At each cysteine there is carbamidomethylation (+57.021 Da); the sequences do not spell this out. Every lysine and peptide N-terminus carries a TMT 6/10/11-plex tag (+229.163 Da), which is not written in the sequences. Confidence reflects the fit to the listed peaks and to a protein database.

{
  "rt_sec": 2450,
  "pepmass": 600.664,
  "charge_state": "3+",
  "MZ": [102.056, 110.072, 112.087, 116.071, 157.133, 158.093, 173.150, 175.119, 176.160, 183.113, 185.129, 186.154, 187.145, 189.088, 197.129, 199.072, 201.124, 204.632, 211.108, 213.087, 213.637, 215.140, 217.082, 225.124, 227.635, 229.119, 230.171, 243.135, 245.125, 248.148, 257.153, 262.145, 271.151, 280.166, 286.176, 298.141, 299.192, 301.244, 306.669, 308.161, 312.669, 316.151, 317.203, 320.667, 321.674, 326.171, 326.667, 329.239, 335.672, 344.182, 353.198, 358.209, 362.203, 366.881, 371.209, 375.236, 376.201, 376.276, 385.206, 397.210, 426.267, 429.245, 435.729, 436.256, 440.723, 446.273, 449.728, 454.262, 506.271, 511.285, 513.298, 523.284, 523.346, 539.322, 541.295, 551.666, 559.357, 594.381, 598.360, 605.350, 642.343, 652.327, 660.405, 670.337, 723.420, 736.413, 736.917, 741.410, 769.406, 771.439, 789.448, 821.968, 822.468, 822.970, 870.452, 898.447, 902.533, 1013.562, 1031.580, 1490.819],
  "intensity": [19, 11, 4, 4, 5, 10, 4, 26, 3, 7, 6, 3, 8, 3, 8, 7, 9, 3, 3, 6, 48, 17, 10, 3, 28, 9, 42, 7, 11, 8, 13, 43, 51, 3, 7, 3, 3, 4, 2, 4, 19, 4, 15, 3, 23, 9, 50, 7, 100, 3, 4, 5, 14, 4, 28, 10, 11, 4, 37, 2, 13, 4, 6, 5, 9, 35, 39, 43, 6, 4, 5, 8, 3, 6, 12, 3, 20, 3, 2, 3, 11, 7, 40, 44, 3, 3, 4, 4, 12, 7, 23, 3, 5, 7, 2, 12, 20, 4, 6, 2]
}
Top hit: SHSEVELETLALSR, secure, 99%
Molecular formula: C74[13C]4H131N20[15N]O27; Intensity explained: 78%; Protein match: Perilipin-5 (Plin5, Q8BVZ1); Precursor neutral mass: 1798.970 Da
What each peak is: 335.672 = b4++, 271.151 = b3++, 326.667 = b4-H2O++, 670.337 = b4, 454.262 = b2, 262.145 = b3-H2O++, 230.171 = cleaved tag, 660.405 = y6, 449.728 = b6++, 385.206 = b5++, 446.273 = y4, 227.635 = b2++, 175.119 = y1, 789.448 = y7, 559.357 = y5, 902.533 = y8, 102.056 = imm. E, 215.140 = TL internal, 317.203 = b1, 426.267 = a2, 541.295 = b3, 769.406 = b5, 898.447 = b6, 642.343 = a4, 376.201 = b5-H2O++, 245.125 = y2-NH3, 110.072 = imm. H, 375.236 = y3, 217.082 = SE internal, 158.093 = y1-NH3, 326.171 = LET-H2O internal, 440.723 = b6-H2O++, 229.119 = EV internal, 201.124 = LS internal, 187.145 = TL-CO internal, 197.129 = TL-H2O internal, 523.284 = b3-H2O, 199.072 = SE-H2O internal, 286.176 = TLA internal, 771.439 = y7-H2O, 652.327 = b4-H2O, 243.135 = EL internal, 183.113 = LS-H2O internal, 1031.580 = y9, 185.129 = LA internal, 506.271 = b7++, 157.133 = LA-CO internal, 436.256 = b2-H2O, 358.209 = y3-NH3, 513.298 = a3, 1013.562 = y9-H2O, 112.087 = imm. R-NH3, 741.410 = a5, 429.245 = y4-NH3, 316.151 = SEV internal, 298.141 = SEV-H2O internal, 211.108 = EV-H2O internal, 344.182 = LET internal, 225.124 = EL-H2O internal, 189.088 = SE-CO internal, 870.452 = a6

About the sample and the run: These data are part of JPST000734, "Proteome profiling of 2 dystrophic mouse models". Origin (species): Mus musculus. Sample conditions: strain: C57BL/6 background; material: tibialis anterior muscle; health: mixed: healthy and Duchenne muscular dystrophy models; time: 80 weeks of age; multiplexed genotypes: wild type, mdx, mdx52 (3 mice each); fraction: IEF fraction 67. The digesting enzyme was trypsin. Precursors were fragmented using HCD; instrument: Q Exactive.